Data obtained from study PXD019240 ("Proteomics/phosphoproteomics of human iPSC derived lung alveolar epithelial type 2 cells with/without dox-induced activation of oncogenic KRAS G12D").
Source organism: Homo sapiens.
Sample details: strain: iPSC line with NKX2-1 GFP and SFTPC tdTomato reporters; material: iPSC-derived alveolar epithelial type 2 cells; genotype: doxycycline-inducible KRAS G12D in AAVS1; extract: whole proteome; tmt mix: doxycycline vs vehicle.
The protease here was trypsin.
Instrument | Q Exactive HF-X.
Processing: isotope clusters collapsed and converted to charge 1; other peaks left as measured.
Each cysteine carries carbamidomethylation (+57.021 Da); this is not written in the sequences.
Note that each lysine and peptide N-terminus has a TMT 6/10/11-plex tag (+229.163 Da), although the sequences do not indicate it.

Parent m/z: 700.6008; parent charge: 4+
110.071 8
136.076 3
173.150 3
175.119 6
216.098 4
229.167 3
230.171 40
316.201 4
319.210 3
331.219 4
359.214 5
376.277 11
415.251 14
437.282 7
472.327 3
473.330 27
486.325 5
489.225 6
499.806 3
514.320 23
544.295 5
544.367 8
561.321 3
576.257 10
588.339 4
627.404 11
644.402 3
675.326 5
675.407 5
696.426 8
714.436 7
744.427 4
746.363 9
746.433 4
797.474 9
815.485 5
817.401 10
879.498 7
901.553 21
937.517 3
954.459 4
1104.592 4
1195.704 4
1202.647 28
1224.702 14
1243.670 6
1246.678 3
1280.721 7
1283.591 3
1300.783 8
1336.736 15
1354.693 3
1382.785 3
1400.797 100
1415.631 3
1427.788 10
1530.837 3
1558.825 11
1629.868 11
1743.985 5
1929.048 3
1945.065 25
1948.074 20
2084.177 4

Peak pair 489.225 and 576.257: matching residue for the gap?
Measured gap 87.032 versus residue mass 87.032: a match to serine (S).

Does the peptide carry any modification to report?
No reportable modification.

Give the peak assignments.
- 175.119: y1
- 489.225: y4
- 576.257: y5
- 675.326: y6
- 746.363: y7
- 817.401: y8
- 954.459: y9
- 1283.591: y12
- 415.251: b2
- 514.320: b3
- 627.404: b4
- 714.436: b5
- 815.485: b6
- 696.426: b5-H2O
- 797.474: b6-H2O
- 486.325: a3
- 110.071: H immonium
- 230.171: intact tag

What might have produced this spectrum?
GQVLSTINTNQMNNTHAAVSPCGR
Probability: 99%

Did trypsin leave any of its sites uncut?
No site was missed.

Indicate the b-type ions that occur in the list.
b2, b3, b4, b5 and b6.

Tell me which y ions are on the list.
y1, y4, y5, y6, y7, y8, y9 and y12.